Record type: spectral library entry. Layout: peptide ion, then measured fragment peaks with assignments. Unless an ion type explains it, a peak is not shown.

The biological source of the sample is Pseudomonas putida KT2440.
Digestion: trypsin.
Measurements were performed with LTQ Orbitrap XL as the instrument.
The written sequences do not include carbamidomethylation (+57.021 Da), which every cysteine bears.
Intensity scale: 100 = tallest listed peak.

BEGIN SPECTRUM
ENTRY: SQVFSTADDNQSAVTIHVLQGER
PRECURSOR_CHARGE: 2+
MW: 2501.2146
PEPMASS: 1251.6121
216.097 / 40 "b2+"
315.166 / 38 "b3+"
361.182 / 14 "y3+"
489.241 / 20 "y4+"
602.324 / 67 "y5+"
701.387 / 22 "y6+"
838.451 / 100 "y7+"
951.532 / 11 "y8+"
1052.581 / 56 "y9+"
1094.524 / 13 "y20++"
1151.649 / 20 "y10+"
1222.685 / 6 "y11+"
1243.103 / 52 "parent-NH3++"
1309.716 / 31 "y12+"
1551.820 / 26 "y14+"
1666.858 / 13 "y15+"
1781.863 / 24 "y16+"
1852.913 / 20 "y17+"
1953.956 / 6 "y18+"
END SPECTRUM
Estimated probability: 0.99

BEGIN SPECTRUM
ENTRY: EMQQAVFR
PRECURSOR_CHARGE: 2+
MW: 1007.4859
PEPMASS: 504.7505
72.081 / 28 "Imm-V"
84.045 / 25 "Imm-E-H2O"
101.071 / 100 "Imm-Q"
175.119 / 64 "y1+"
233.095 / 43 "a2+"
243.079 / 36 "b2-H2O+"
322.187 / 96 "y2+"
371.138 / 39 "b3-H2O+"
421.255 / 43 "y3+"
492.291 / 91 "y4+"
620.350 / 94 "y5+"
731.383 / 15 "y6-NH3+"
748.407 / 61 "y6+"
END SPECTRUM
Estimated probability: 0.99

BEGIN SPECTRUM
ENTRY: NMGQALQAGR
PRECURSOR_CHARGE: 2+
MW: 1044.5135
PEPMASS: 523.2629
86.097 / 54 "Imm-L/I"
175.119 / 58 "y1+"
218.095 / 61 "a2+"
246.089 / 22 "b2+"
431.235 / 6 "y4+"
544.321 / 21 "y5+"
615.354 / 36 "y6+"
800.435 / 100 "y8+"
END SPECTRUM
Estimated probability: 0.99